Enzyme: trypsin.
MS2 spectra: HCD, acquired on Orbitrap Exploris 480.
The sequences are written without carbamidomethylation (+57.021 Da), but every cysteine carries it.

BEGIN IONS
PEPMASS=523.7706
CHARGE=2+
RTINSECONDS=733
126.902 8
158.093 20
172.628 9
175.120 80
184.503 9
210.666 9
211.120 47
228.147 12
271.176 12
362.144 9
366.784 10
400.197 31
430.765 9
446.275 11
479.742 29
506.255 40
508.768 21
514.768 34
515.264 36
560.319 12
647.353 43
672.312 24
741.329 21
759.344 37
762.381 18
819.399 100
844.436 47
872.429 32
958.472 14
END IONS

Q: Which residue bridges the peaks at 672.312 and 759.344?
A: With a residue mass of 87.032, serine (S) matches the gap of 87.032.

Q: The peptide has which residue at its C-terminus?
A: Arginine, symbol R.

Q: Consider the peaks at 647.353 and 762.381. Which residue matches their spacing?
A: The spacing of 115.028 matches aspartate (D), whose residue mass is 115.027.

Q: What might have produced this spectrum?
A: ARGDSNASLR
Probability: 99%

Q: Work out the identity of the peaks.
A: 819.399: y8 | 175.120: y1 | 211.120: b2-17 | 844.436: a9 | 647.353: y6 | 759.344: b8 | 515.264: parent-17^2 | 514.768: parent-18^2 | 872.429: b9 | 400.197: b4 | 479.742: y9-17^2 | 672.312: b7 | 741.329: b8-18 | 158.093: y1-17 | 762.381: y7 | 958.472: y9-17 | 271.176: y2-17 | 228.147: b2 | 560.319: y5 | 446.275: y4

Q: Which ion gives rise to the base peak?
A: For m/z 819.399, the assignment is y8: the last 8 residues (GDSNASLR), charge 1+.

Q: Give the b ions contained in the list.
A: b2, b4, b7, b8 and b9.

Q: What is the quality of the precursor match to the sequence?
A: The calculated m/z equals 523.7705; accordingly, the error equals +0.2 ppm.

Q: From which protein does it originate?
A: calcium/calmodulin-dependent protein kinase (LOC113502491, A0A7E5WIA4), residues 379 to 388.